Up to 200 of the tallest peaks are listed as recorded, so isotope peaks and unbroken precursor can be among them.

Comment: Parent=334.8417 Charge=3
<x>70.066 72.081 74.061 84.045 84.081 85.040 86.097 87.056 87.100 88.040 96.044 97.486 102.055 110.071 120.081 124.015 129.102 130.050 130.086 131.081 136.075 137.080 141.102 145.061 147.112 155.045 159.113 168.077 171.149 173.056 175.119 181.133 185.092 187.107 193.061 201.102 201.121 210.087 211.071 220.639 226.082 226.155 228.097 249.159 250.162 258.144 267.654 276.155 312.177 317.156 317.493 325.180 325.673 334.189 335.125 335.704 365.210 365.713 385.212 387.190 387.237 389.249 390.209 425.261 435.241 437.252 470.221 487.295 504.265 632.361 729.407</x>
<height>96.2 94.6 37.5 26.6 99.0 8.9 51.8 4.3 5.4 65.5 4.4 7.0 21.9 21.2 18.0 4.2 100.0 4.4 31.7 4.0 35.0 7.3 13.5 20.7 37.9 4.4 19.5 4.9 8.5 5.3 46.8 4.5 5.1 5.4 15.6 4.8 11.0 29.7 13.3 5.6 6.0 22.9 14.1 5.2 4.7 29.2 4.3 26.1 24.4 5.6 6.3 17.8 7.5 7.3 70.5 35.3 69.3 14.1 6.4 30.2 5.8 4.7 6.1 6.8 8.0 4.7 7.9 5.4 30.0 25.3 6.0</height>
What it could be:
1. DGTPKVEEK (prob. 99%)
Theoretical neutral mass: 1001.5029 Da; Precursor mass error: +0.3 ppm; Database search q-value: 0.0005; Source protein: Ubiquitin-binding protein CUE5 (CUE5, Q08412); Position in protein: 48-56; Organism: Saccharomyces cerevisiae; Measured neutral mass: 1001.503 Da; Residues the ladder does not order: D1-G2, V6-E7
Fragment assignments: P immonium 70.066, V immonium 72.081, y1++ 74.061, E-H2O immonium 84.045, K-NH3 immonium 84.081, a1 88.040, E immonium 102.055, y1-H2O 129.102, y1-NH3 130.086, a2 145.061, y1 147.112, b2-H2O 155.045, b2 173.056, internal PK 226.155, y2-H2O 258.144, y2 276.155, y6++ 365.210, y6++ isotope 365.713, y3-H2O 387.190, y8-H2O++ 435.241, y4 504.265, y5 632.361, y6 729.407

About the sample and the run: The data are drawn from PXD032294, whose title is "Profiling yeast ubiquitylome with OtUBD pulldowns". organism=Saccharomyces cerevisiae. Recorded for this sample: material: whole cell lysate, affinity pulldown eluate; medium: YPD; time: mid-exponential phase. The digest was prepared with trypsin. Which instrument? Q Exactive.